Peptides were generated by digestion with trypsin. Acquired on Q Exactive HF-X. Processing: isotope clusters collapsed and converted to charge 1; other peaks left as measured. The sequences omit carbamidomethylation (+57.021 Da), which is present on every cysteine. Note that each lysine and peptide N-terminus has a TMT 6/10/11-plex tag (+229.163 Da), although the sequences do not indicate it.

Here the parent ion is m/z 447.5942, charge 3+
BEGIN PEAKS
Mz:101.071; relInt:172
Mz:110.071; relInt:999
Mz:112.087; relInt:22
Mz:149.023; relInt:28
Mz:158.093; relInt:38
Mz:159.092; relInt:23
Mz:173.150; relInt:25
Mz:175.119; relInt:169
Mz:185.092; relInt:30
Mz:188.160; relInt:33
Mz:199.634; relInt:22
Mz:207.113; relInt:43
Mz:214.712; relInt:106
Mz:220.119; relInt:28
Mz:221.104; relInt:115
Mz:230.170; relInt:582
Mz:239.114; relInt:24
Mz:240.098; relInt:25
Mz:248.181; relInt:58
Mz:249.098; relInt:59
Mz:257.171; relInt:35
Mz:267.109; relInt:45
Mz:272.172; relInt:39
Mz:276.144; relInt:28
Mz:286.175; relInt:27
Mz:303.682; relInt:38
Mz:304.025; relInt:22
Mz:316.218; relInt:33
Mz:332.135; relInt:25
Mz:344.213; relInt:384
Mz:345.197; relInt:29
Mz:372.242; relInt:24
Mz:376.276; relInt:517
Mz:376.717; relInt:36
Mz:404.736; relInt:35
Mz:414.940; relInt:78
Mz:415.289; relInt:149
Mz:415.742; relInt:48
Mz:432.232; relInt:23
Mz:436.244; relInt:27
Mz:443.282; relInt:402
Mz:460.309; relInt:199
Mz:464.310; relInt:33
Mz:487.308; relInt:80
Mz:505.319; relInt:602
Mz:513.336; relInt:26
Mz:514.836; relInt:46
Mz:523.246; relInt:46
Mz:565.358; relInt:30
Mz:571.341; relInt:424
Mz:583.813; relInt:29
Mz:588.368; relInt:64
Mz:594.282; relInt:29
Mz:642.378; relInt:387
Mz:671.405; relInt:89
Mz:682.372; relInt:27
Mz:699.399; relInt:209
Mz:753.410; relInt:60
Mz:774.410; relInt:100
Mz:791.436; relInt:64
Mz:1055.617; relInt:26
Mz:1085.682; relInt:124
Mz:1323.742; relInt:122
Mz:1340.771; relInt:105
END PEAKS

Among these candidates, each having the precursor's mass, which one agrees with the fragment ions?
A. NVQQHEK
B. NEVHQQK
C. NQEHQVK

The answer is A, NVQQHEK.

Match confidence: almost certain, 99%
Fragment annotation: 101.07 Imm-Q, 110.07 Imm-H, 230.17 cleaved tag, 239.11 int. HE-CO, 249.10 int. HE-H2O, 267.11 int. HE, 316.22 a1, 344.21 b1, 376.28 y1, 376.72 y4-H2O²⁺, 415.29 a2, 443.28 b2, 487.31 y2-H2O, 505.32 y2, 571.34 b3, 642.38 y3, 671.41 a4, 682.37 b4-NH3, 699.40 b4, 753.41 y4-NH3, 1340.77 precursor